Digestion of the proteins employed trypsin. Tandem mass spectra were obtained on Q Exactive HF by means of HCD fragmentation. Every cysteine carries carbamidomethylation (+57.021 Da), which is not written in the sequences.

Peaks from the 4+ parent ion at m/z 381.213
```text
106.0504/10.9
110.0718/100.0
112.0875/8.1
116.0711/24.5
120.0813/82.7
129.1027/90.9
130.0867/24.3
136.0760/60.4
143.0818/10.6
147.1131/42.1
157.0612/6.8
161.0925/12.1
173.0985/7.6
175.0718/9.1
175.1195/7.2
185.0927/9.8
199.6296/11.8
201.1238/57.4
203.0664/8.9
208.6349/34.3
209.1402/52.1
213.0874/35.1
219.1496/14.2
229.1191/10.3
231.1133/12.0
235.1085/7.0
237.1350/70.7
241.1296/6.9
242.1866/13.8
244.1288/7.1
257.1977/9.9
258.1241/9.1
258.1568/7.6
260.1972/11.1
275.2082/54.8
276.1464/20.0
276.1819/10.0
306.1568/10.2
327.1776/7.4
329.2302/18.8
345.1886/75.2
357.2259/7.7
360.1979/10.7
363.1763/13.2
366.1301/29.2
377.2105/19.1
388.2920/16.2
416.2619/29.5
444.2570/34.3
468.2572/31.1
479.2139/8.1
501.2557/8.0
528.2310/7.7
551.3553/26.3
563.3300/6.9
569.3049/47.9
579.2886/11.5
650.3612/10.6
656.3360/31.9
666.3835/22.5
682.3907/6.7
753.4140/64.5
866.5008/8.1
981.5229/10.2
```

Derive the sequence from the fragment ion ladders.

The precursor m/z of 381.213 at charge 4+ translates to a neutral mass of 1520.823 Da.

y-ion ladder, read starting at the C-terminus, from H2O plus a proton (19.018):
y1 147.1131: +128.0953 = K
y2 275.2082: +128.0951 = K
y3 388.2920: +113.0838 = L/I
y4 551.3553: +163.0633 = Y
y5 666.3835: +115.0282 = D
y6 753.4140: +87.0305 = S
y7 866.5008: +113.0868 = L/I
y8 981.5229: +115.0221 = D
Delta (MH+ - last y): 540.31 = an unread stretch

The b ions, taken from the N-terminus, build up from a proton (1.007):
b(n) 345.1886: +344.1813 = an unread stretch
b(n) 444.2570: +99.0684 = V
b(n) 656.3360: +212.0790 = a gap (could be D + P, in either order)

From b 444.2570, y 981.5229 and the neutral mass: 97.06 = P

Result: [gap 344.1813]VPDLSDYLKK, incomplete where a mass is shown. Each L may be isoleucine.

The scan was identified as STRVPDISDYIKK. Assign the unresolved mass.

344.1813 Da is STR, whose residues add up to 344.181.
The whole peptide comes to 1520.820 Da, against 1520.823 measured.

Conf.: confident, 99%
Explained peaks:
147.1131,y1
275.2082,y2
388.2920,y3
551.3553,y4
276.1819,y4++
666.3835,y5
753.4140,y6
377.2105,y6++
866.5008,y7
981.5229,y8
360.1979,y9+++
345.1886,b3
173.0985,b3++
444.2570,b4
656.3360,b6
129.1027,y1-H2O
130.0867,y1-NH3
257.1977,y2-H2O
327.1776,b3-H2O
161.0925,a2
416.2619,a4
357.2259,internal TRV
366.1301,internal SDY
468.2572,internal RVPD
479.2139,internal ISDY
528.2310,internal PDISD
112.0875,R-NH3 immonium
136.0760,Y immonium